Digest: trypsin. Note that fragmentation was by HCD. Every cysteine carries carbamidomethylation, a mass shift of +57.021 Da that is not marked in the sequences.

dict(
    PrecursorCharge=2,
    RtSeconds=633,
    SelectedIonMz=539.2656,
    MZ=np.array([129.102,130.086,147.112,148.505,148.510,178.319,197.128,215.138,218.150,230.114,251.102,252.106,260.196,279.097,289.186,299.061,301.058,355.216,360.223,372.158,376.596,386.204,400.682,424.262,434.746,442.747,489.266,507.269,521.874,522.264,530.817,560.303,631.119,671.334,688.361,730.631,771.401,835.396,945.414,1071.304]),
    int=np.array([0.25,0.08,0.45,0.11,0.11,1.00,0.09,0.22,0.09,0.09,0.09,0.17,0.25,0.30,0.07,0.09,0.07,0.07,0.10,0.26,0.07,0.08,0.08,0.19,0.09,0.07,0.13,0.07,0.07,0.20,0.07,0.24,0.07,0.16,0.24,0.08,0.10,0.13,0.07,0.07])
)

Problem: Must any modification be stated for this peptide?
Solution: Yes. Present: oxidation on M3.

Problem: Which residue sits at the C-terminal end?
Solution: Residue: lysine (K).

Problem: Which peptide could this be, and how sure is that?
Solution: EIM(+15.99)QAEAAAK
How sure: 99%

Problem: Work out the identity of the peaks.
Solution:
147.112 → y1
372.158 → b3-H2O
129.102 → y1-H2O
688.361 → y7
560.303 → y6
215.138 → a2
671.334 → y7-NH3
489.266 → y5
835.396 → y8
771.401 → y8-CH4SO
360.223 → y4
218.150 → y2
130.086 → y1-NH3
289.186 → y3
507.269 → p-CH4SO^2

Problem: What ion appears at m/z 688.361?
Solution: The ion y7 gives the peak at m/z 688.361; it corresponds to the last 7 residues (QAEAAAK), charge 1+.

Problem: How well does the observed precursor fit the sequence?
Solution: Calculated m/z 539.2659 implies an error of -0.5 ppm.

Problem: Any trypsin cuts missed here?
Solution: No missed cleavages.